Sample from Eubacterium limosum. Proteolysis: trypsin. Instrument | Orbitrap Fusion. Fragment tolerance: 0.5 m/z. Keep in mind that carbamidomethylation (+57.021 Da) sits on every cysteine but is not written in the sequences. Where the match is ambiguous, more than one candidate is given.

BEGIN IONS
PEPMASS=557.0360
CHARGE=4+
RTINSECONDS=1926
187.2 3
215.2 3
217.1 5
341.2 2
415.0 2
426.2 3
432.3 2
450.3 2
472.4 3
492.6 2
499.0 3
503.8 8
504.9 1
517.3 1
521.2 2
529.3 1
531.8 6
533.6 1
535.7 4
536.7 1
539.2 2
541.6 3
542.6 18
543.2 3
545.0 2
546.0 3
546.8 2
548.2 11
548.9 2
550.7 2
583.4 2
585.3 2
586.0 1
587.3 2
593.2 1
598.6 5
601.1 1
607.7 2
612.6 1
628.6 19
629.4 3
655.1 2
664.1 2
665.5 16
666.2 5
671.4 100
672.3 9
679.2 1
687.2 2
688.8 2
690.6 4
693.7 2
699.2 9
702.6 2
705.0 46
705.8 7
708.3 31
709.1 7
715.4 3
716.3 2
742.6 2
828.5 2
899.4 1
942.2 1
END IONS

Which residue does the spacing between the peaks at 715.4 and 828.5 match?
The gap comes to 113.1. The residue that fits is leucine or isoleucine (L/I), residue mass 113.1.

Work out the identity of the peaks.
715.4: y6, 828.5: y7 +L, 542.6: y14^3, 628.6: y16^3 +EE, 671.4: y17^3 +Q, 705.0: y18^3 +T, 215.2: b2 +LT, 607.7: b10^2, 598.6: b10-18^2, 655.1: b11-18^2, 690.6: b12-18^2, 187.2: a2, 665.5: y17-18^3 or y17-17^3

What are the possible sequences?
LTQEEIRDEVIALQDMGHK
Estimated confidence: firm

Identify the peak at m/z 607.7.
The peak at m/z 607.7 is assigned to b10^2, which represents the first 10 residues (LTQEEIRDEV), charge 2+.

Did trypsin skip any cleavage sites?
Count: 1. Location: after R7.

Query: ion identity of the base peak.
Peak m/z 671.4 -> y17^3: the last 17 residues (QEEIRDEVIALQDMGHK), charge 3+.

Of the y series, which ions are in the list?
y6, y7, y14, y16, y17 and y18.